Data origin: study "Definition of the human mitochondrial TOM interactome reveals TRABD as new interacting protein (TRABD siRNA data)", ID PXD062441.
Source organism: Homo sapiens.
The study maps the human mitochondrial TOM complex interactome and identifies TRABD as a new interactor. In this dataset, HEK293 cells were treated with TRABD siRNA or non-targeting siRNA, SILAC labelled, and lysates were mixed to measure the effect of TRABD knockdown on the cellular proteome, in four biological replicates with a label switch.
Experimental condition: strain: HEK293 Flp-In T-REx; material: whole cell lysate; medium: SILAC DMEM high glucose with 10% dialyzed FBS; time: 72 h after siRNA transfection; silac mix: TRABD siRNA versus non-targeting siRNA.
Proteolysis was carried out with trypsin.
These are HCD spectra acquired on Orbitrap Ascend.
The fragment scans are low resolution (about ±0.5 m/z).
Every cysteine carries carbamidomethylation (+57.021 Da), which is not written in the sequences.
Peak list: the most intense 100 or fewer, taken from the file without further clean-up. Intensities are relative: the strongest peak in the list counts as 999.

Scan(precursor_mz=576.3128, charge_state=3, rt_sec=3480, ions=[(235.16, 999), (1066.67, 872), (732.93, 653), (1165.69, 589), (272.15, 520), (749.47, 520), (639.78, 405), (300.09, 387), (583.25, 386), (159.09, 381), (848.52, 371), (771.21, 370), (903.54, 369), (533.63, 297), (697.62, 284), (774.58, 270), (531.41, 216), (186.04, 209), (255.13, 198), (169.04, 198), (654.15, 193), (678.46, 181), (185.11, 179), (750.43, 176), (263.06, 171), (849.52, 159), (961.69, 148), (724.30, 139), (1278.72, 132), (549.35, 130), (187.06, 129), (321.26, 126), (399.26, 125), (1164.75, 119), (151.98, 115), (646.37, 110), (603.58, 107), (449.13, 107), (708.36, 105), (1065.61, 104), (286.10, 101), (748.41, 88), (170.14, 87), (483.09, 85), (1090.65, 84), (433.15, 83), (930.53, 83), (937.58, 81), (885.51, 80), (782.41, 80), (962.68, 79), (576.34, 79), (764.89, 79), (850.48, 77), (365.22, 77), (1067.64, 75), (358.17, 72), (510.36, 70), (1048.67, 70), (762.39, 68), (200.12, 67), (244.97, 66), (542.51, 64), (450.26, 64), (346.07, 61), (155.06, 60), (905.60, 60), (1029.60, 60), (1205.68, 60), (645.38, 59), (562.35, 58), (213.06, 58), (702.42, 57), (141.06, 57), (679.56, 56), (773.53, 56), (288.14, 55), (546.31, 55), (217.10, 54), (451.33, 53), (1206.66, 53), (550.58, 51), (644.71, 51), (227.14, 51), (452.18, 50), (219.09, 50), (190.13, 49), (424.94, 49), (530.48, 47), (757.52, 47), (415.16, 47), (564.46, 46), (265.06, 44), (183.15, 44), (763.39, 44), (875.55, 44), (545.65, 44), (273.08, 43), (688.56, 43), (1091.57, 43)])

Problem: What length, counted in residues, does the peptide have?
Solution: Residue count: 13.

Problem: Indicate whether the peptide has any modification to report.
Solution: Yes, the peptide is modified: a heavy SILAC label on R10 and a heavy SILAC label on K13.

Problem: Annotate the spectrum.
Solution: a2 235.16; y8 1066.67; y11^2+ 732.93; y9 1165.69; y10^2+ 639.78; y9^2+ 583.25; imm. W 159.09; y7 903.54; y8^2+ 533.63; y6 774.58; y4 531.41; b2 263.06; y10 1278.72; y5 646.37; b3 449.13; y7-H2O 885.51; y12^2+ 782.41; y3 365.22; y8 13C 1067.64; b4 562.35; y6-NH3 757.52; y3^2+ 183.15

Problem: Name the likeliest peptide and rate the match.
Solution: YVWLVYEQDR(+10)PLK(+8)
Estimated confidence: confident, 99%